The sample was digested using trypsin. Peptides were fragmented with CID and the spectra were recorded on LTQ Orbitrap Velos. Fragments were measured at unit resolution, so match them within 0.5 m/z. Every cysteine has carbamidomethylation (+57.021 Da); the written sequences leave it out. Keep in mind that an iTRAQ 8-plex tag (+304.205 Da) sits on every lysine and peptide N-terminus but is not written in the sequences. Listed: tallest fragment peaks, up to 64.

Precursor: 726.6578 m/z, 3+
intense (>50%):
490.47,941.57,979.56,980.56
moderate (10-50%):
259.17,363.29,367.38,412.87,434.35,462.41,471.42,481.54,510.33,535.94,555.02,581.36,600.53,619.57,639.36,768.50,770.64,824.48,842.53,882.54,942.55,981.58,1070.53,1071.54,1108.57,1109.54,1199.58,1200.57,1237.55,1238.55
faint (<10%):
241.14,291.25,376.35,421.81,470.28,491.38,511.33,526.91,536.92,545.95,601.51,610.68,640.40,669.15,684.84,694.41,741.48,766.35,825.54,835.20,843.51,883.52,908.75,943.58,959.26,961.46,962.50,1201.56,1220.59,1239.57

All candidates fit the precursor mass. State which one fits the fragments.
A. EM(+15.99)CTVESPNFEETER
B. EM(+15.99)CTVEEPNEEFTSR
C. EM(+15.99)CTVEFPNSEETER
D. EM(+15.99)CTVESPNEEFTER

It's B: EM(+15.99)CTVEEPNEEFTSR.

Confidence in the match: 0.99
Annotated peaks: 363.29 [y(3)] | 510.33 [y(4)] | 639.36 [y(5)] | 768.50 [y(6)] | 882.54 [y(7)] | 979.56 [y(8)] | 490.47 [y(8)++] | 1108.57 [y(9)] | 555.02 [y(9)++] | 1237.55 [y(10)] | 619.57 [y(10)++] | 669.15 [y(11)++] | 434.35 [b(1)] | 581.36 [b(2)] | 291.25 [b(2)++] | 741.48 [b(3)] | 842.53 [b(4)] | 941.57 [b(5)] | 471.42 [b(5)++] | 1070.53 [b(6)] | 535.94 [b(6)++] | 1199.58 [b(7)] | 600.53 [b(7)++] | 770.64 [b(10)++] | 835.20 [b(11)++] | 908.75 [b(12)++] | 959.26 [b(13)++] | 961.46 [y(8)-H2O] | 962.50 [y(8)-NH3] | 545.95 [y(9)-H2O++] | 1220.59 [y(10)-NH3] | 824.48 [b(4)-H2O] | 511.33 [y(4) iso1] | 640.40 [y(5) iso1] | 825.54 [b(4)-H2O iso1] | 843.51 [b(4) iso1] | 883.52 [y(7) iso1] | 942.55 [b(5) iso1] | 980.56 [y(8) iso1] | 1071.54 [b(6) iso1] | 1109.54 [y(9) iso1] | 1200.57 [b(7) iso1] | 1238.55 [y(10) iso1]